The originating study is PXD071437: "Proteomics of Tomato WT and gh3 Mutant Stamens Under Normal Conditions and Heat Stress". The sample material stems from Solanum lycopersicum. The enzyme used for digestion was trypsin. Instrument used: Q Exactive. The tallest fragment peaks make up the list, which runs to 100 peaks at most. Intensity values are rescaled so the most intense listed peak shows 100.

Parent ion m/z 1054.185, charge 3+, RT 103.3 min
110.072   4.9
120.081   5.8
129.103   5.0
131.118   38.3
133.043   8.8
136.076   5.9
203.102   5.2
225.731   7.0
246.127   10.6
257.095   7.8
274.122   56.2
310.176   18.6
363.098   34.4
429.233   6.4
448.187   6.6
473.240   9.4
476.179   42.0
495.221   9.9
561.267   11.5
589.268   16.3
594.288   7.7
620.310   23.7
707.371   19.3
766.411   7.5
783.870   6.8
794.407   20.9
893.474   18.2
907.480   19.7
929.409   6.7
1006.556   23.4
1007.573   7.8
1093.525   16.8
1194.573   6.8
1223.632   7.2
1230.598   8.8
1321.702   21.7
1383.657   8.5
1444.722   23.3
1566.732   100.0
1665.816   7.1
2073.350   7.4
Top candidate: IC(cam)SDILSVIDEHLVPSSTTGESTVFYYK
Estimated confidence: probable
Modifications: carbamidomethylation on C2
Elemental formula: C141H218N32O48S
Calculated mass: 3159.5322 Da
Backbone bonds with an ion: 10 of 27
Precursor neutral mass: 3159.533 Da
Peak assignments:
y2 +YK: 310.176
y3 +Y: 473.240
y4 +F: 620.310
y9: 1093.525
y10 +T: 1194.573
y14: 1566.732
y14²⁺: 783.870
y15 +V: 1665.816
b2 +IC(cam): 274.122
b4 +SD: 476.179
b5 +I: 589.268
y1-H2O: 129.103
a2: 246.127
a4: 448.187
a5: 561.267
internal-TT: 203.102
internal-C(cam)SD: 363.098
internal-SDIL: 429.233
internal-IDEH: 495.221
immonium H: 110.072
immonium F: 120.081
immonium C(cam): 133.043
immonium Y: 136.076